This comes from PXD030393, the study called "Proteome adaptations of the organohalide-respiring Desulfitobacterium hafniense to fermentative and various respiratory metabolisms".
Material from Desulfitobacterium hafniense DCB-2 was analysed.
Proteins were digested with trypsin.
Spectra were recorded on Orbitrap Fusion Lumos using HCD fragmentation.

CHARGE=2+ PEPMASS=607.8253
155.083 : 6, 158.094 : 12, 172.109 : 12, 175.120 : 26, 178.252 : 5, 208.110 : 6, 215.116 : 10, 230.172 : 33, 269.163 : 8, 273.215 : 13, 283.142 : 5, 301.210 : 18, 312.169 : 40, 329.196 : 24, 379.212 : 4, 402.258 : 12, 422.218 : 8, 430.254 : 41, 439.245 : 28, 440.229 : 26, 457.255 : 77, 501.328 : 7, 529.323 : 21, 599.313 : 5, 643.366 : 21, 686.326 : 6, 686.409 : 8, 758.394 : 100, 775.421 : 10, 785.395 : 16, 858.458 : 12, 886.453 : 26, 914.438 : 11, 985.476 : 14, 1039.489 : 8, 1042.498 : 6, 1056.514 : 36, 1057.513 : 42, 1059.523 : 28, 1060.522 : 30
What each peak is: 175.120 -> y(1) | 329.196 -> y(3) | 457.255 -> y(4) | 686.326 -> y(6) | 785.395 -> y(7) | 914.438 -> y(8) | 301.210 -> b(1) | 430.254 -> b(2) | 529.323 -> b(3) | 643.366 -> b(4) | 758.394 -> b(5) | 886.453 -> b(6) | 158.094 -> y(1)-NH3 | 215.116 -> y(2)-NH3 | 312.169 -> y(3)-NH3 | 439.245 -> y(4)-H2O | 440.229 -> y(4)-NH3 | 273.215 -> a(1) | 402.258 -> a(2) | 501.328 -> a(3) | 858.458 -> a(6) | 599.313 -> precursor-NH3++ | 155.083 -> int PG | 283.142 -> int QPG | 230.172 -> intact tag
Likeliest peptide: [+229.1629]-AEVNDQPGR (99%)
Modified residues: a TMT 6/10/11-plex tag on the N-terminus | Error: +8.8 ppm | Share of listed intensity explained: 73% | Bonds covered: 7 of 8 | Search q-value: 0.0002 | Observed mass: 1213.636 Da | Order not fixed by the main ion series: P7-G8